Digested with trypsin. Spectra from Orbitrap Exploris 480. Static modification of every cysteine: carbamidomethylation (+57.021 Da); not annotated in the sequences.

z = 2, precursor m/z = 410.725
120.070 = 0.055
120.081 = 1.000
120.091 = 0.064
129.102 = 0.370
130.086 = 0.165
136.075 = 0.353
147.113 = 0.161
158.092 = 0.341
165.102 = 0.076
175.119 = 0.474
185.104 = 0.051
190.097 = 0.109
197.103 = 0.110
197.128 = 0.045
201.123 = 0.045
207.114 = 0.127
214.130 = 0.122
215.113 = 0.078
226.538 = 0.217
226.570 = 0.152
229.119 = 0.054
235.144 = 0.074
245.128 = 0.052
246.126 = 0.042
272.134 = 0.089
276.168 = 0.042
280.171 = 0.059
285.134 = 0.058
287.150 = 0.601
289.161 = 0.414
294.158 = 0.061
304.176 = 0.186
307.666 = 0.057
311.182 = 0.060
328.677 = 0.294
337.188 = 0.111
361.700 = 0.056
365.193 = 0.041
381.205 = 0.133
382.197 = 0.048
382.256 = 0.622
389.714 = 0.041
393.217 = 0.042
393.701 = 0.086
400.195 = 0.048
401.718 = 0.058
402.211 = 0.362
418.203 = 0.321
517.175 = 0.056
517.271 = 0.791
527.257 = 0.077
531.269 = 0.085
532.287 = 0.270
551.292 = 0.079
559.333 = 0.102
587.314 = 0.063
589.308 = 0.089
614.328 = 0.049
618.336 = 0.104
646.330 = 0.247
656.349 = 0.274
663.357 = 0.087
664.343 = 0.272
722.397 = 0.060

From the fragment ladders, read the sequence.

Neutral precursor mass: 819.435 Da, from m/z 410.725 at charge 2+.

Stepping through the y ions from the C-terminus, beginning from water plus a proton (19.018):
y1 175.119: +156.101 = R
y ion 289.161: +114.042 = tentatively N, or G + G
y ion 418.203: +129.042 = E
y ion 517.271: +99.068 = V
Step from the last y ion to MH+: 303.17 = possibly F + R (order not shown)

b ions read from the N-terminal end; the starting point is a proton (1.007):
b2 304.176: +303.169 = possibly F + R (order not shown)
b4 532.287: +228.111 = possibly D + L/I, or E + V, or M + P (order not shown)
b5 589.308: +57.021 = G
b6 646.330: +57.022 = G
Subtract the last b ion from the whole peptide (MH+, less water): 156.10 = R

Partial sequence: [303.169]VEGGR.

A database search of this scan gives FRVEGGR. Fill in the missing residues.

The gap of 303.169 is FR, calculated 303.170.
The whole peptide comes to 819.435 Da, against 819.435 measured.

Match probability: 0.99
Ion assignments:
* 120.081 = Imm-F
* 517.271 = y5
* 287.150 = b2-NH3
* 175.119 = y1
* 289.161 = y3
* 402.211 = p-NH3++
* 158.092 = y1-NH3
* 418.203 = y4
* 328.677 = y6-NH3++
* 656.349 = y6-NH3
* 532.287 = b4
* 646.330 = b6
* 304.176 = b2
* 214.130 = y2-H2O
* 337.188 = y6++
* 618.336 = a6
* 589.308 = b5
* 272.134 = y3-NH3
* 215.113 = y2-NH3
* 401.718 = p-H2O++
* 229.119 = internal-VE
* 400.195 = y4-H2O
* 201.123 = internal-VE-CO